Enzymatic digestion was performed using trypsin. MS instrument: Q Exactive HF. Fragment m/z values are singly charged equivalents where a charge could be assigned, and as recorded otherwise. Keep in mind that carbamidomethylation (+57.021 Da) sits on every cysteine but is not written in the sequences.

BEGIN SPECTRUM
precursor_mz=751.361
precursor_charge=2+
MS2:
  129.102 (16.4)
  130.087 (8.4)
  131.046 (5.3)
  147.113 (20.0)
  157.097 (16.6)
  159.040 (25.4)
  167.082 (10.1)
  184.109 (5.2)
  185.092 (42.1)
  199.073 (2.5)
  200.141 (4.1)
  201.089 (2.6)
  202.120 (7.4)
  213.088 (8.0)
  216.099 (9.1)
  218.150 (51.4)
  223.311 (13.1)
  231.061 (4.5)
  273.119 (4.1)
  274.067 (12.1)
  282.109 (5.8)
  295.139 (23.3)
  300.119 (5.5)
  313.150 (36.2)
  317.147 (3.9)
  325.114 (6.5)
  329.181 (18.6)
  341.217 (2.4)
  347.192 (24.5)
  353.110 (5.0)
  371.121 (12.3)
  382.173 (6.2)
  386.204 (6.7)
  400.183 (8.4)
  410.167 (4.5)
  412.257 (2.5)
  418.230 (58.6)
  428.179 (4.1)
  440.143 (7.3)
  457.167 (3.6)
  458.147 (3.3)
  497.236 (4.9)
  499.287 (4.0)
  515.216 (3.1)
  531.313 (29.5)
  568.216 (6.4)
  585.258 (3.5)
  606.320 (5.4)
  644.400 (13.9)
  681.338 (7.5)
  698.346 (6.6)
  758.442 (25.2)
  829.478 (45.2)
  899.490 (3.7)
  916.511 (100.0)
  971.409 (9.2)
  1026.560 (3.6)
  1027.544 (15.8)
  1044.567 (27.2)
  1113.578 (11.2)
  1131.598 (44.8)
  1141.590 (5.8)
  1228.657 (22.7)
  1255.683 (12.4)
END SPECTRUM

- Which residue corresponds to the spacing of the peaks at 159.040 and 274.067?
  Between the peaks lies a gap of 115.027, matching aspartate (D), for which the residue mass is 115.027.

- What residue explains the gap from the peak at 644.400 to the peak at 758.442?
  The gap comes to 114.042. The residue that fits is asparagine (N), residue mass 114.043.

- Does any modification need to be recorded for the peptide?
  Yes - carbamylation on the N-terminus.

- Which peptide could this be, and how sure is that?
  [Carbamyl]-DDPSQSANLLAEAK - high, 90%

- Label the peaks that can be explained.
  y1-H2O+ 129.102, y1-NH3+ 130.087, a1+ 131.046, y1+ 147.113, int PS-CO 157.097, b1+ 159.040, int PS-H2O 167.082, int PS 185.092, y2-H2O+ 200.141, int AE 201.089, int DP 213.088, int SQ 216.099, y2+ 218.150, int SAN 273.119, b2+ 274.067, int DPS-H2O 282.109, int PSQ-H2O 295.139, int DPS 300.119, int PSQ 313.150, y3-H2O+ 329.181, int NLL 341.217, y3+ 347.192, b3-H2O+ 353.110, b3+ 371.121, int SANL 386.204, int PSQS 400.183, int ANLL 412.257, y4+ 418.230, int DPSQ 428.179, b4-H2O+ 440.143, y5+ 531.313, y12-NH3++ 606.320, y6+ 644.400, y7+ 758.442, y8+ 829.478, y9-NH3+ 899.490, y9+ 916.511, b9+ 971.409, y10-H2O+ 1026.560, y10-NH3+ 1027.544, y10+ 1044.567, y11+ 1131.598, y12+ 1228.657

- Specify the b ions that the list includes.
  b1, b2, b3 and b9.